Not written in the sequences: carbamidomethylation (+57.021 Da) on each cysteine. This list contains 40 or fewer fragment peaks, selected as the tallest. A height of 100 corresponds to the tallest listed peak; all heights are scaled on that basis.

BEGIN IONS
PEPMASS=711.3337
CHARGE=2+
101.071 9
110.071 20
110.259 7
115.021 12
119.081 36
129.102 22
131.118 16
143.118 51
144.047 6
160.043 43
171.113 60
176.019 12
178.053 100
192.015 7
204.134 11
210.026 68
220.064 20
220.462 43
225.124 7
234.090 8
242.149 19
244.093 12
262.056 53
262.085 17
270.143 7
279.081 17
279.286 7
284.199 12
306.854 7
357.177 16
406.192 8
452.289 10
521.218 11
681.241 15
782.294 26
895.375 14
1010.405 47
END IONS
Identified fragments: 204.134 -> y2, 406.192 -> y4, 521.218 -> y5, 681.241 -> y6, 782.294 -> y7, 895.375 -> y8, 1010.405 -> y9, 171.113 -> b2, 284.199 -> b3, 129.102 -> y1-H2O, 143.118 -> a2, 357.177 -> int LQD, 101.071 -> Imm-Q
Peptide: AVLQDLTCDSDGK (99%)
Modified residues: only the fixed ones
Chemical formula: C57H96N16O24S
Precursor mass error: +1.7 ppm
Matched intensity: 35%
Backbone bonds with an ion: 9 of 12
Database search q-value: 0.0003
Neutral mass: 1420.653 Da

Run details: The protein sample was treated with trypsin for digestion. Recorded on Orbitrap Fusion. Peaks come from MaxQuant's processed lists, in which most multiply charged fragments are given as 1+.